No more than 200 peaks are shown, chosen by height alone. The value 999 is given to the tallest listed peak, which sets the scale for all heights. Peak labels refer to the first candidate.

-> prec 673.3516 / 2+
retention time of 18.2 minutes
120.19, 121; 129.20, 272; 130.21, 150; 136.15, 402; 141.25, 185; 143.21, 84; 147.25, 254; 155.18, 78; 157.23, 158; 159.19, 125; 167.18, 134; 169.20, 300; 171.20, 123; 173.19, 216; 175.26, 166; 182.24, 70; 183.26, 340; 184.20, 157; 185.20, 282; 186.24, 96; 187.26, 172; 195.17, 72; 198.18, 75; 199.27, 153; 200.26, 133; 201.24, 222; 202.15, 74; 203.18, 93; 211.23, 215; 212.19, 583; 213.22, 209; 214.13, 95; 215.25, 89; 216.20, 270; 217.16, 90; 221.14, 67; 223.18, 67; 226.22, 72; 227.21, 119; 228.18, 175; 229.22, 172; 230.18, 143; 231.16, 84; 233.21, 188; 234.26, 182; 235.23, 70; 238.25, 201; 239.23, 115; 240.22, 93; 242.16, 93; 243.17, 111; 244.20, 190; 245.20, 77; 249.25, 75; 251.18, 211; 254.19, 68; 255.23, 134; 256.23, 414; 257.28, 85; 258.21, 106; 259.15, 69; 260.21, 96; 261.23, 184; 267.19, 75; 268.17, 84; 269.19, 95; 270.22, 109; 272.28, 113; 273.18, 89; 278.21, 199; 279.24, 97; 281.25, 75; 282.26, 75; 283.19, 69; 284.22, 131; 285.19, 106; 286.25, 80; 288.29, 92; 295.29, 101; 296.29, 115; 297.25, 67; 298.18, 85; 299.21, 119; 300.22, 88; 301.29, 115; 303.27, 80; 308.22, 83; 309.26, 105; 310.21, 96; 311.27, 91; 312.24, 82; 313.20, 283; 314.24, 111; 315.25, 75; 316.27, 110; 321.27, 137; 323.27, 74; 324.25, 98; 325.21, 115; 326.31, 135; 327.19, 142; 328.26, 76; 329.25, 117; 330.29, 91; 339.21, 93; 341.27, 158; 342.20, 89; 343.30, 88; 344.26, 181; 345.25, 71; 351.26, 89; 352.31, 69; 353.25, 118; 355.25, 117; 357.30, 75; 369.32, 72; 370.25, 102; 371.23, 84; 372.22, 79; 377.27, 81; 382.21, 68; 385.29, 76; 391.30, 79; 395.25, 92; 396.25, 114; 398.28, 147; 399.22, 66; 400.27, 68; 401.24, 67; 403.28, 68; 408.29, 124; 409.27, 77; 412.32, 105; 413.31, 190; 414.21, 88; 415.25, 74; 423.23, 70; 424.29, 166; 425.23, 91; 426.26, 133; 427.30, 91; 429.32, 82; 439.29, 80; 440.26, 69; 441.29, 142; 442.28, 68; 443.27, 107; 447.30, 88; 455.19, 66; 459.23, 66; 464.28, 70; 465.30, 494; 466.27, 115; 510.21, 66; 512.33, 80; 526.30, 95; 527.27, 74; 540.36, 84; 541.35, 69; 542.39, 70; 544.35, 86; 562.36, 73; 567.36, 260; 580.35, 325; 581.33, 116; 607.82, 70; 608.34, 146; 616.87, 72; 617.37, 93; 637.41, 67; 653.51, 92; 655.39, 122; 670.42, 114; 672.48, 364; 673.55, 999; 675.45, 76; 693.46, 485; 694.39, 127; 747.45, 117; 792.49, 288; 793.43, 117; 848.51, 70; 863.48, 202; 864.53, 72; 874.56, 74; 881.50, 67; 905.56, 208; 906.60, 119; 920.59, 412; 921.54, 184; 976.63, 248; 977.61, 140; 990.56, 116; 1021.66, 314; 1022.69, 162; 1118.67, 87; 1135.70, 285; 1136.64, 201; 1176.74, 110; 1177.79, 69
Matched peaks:
147.25: y(1)
234.26: y(2)
321.27: y(3)
465.30: y(5)
580.35: y(6)
693.46: y(7)
792.49: y(8)
863.48: y(9)
920.59: y(10)
1021.66: y(11)
1135.70: y(12)
211.23: b(2)
325.21: b(3)
426.26: b(4)
653.51: b(7)
881.50: b(9)
129.20: y(1)-18
391.30: y(4)-17
308.22: b(3)-17
183.26: a(2)
408.29: y(4) or b(4)-18
581.33: y(6) iso1
694.39: y(7) iso1
793.43: y(8) iso1
1022.69: y(11) iso1
1136.64: y(12) iso1
Proposed sequence: LPNTGAVLDGSSSK - very high
Molecular formula: C56H96N16O22 | Theoretical neutral mass: 1344.6885 Da | Matched intensity: 21% | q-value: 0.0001 | Source protein: Dyslexia-associated protein KIAA0319 (LOC411903, A0A7M7IEU7) | Neutral mass: 1344.689 Da

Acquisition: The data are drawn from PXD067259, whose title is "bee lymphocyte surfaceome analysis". Taxonomy: Apis mellifera. Sample details: material: hemocytes; extract: cell-surface tryptic shaving peptides. For digestion, trypsin was used. For these measurements the instrument was Orbitrap Exploris 240 and fragmentation was done by HCD. Low-resolution MS/MS; allow 0.5 m/z on fragment masses.